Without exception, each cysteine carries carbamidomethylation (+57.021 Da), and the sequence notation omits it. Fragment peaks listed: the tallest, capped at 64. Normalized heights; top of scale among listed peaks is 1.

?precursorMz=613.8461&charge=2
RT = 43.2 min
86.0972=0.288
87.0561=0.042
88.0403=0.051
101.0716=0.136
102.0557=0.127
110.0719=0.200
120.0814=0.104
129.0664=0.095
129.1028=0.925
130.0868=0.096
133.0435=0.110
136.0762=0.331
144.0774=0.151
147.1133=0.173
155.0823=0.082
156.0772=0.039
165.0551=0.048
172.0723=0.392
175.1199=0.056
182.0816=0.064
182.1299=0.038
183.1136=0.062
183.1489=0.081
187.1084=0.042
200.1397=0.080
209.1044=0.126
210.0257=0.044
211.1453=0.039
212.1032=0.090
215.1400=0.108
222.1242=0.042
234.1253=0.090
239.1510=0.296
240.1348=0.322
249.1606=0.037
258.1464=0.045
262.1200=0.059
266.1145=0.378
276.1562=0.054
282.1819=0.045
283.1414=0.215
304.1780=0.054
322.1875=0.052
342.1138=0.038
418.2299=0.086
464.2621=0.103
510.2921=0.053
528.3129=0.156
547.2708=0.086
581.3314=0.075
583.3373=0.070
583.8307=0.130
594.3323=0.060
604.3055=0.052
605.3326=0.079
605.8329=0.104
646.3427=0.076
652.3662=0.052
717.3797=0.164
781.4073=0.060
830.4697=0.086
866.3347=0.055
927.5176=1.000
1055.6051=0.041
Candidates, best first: {"(carb)-QKPIAVEAAEK": 0.90}
Mods: carbamylation on the N-terminus; Chemical formula: C53H91N15O18; Share of listed intensity explained: 56%; Backbone bonds with an ion: 9 of 10; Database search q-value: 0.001; Protein: Uncharacterized protein (NEMVEDRAFT_v1g189251, A7SFJ1); Location: 134-144; Organism: Nematostella vectensis
Assigned peaks:
y_9: 927.5176
y_1-H2O: 129.1028
b_1: 172.0723
immonium L/I: 86.0972
b_2-NH3: 283.1414
y_1: 147.1133
y_7: 717.3797
y_10^2: 528.3129
a_1: 144.0774
immonium Q: 101.0716
immonium E: 102.0557
p-NH3^2 iso1: 605.8329
y_9^2: 464.2621
y_1-NH3: 130.0868
y_5: 547.2708
y_8: 830.4697
y_4: 418.2299
p-NH3^2: 605.3326
y_6: 646.3427
int. PIAVEA: 581.3314
y_2: 276.1562
int. PIAVE: 510.2921
int. PIA: 282.1819
y_2-H2O: 258.1464
y_10: 1055.6051

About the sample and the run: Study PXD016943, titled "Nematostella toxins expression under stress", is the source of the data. Organism: Nematostella vectensis. Digested with trypsin. MS/MS on Q Exactive, fragmentation by HCD.